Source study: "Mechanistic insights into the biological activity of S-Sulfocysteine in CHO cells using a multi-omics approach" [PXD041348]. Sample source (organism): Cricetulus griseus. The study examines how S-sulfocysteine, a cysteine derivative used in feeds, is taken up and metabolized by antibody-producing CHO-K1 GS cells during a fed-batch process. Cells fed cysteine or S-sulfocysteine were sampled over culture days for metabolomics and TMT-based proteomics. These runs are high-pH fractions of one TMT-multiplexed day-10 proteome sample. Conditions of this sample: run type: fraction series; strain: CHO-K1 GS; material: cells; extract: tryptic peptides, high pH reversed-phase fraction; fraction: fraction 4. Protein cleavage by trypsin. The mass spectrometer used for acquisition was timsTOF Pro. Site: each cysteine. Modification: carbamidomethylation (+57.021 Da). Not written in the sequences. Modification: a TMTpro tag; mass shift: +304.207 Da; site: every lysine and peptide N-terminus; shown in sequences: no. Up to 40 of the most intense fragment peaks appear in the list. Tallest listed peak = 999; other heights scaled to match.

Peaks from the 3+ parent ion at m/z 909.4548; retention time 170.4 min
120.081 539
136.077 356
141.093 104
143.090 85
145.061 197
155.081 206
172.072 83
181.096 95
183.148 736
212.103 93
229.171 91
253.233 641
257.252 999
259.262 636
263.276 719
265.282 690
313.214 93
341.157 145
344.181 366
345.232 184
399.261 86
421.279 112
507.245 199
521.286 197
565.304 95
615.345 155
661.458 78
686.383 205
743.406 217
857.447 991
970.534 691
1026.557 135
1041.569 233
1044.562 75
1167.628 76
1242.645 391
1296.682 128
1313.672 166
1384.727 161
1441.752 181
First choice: YFAGNLASGGAAGATSLCFVYPLD (confidence 99%)
Molecular formula: C118[13C]7H185N27[15N]2O37S
Monoisotopic mass: 2725.3382 Da
Precursor neutral mass: 2725.343 Da
Specificity: one end was not made by the enzyme
Peak identities: [(857.447, "b5"), (970.534, "b6"), (120.081, "F immonium"), (1242.645, "b10"), (344.181, "y3"), (136.077, "Y immonium"), (1041.569, "b7"), (743.406, "b4"), (686.383, "b3"), (507.245, "y4"), (145.061, "int. SG"), (1441.752, "b13"), (1313.672, "b11"), (1384.727, "b12"), (615.345, "b2"), (172.072, "int. GN")]